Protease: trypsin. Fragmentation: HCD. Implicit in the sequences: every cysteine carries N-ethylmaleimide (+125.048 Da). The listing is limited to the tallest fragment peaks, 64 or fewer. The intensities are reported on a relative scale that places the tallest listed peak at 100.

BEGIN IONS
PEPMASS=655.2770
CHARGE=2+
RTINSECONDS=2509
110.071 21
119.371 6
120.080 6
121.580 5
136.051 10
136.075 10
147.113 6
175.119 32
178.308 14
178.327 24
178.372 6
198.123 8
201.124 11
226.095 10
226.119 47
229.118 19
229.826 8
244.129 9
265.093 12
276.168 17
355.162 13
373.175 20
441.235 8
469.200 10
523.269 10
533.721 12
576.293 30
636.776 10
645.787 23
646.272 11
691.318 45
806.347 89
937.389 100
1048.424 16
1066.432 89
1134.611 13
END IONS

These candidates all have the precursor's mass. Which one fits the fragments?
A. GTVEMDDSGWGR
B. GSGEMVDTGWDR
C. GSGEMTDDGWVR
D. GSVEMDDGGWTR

The answer is D, GSVEMDDGGWTR. b and y ion matches: 1 for A, 1 for B, 1 for C and 11 for D.

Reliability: confident, 99%
Ion assignments:
175.12,y1
276.17,y2
576.29,y5
691.32,y6
806.35,y7
937.39,y8
469.20,y8^2
1066.43,y9
533.72,y9^2
244.13,b3
373.18,b4
1048.42,y9-18
226.12,b3-18
355.16,b4-18
646.27,p-18^2
201.12,internal VE-28
229.12,internal VE